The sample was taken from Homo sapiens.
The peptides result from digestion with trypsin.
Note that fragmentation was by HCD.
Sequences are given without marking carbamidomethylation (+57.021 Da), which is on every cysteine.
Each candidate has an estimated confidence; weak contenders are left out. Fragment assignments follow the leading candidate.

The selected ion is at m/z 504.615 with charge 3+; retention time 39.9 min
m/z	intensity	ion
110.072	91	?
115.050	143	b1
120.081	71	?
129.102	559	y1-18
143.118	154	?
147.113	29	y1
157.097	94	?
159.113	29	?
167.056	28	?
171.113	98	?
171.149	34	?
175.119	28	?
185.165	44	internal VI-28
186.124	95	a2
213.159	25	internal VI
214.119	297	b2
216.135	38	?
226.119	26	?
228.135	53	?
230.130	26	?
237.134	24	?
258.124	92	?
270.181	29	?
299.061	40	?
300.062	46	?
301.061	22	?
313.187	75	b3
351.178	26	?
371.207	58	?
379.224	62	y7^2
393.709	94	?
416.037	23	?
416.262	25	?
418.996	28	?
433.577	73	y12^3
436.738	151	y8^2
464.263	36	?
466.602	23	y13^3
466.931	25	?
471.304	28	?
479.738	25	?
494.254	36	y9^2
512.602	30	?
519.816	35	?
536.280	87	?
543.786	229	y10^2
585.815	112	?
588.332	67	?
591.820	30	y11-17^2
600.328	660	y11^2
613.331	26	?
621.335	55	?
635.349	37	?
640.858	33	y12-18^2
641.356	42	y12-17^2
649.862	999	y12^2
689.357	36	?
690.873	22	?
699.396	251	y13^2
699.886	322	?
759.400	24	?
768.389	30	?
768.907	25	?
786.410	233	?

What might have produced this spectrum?
1) (carb)-AVVIVDDRGRPSGK (confidence 99%)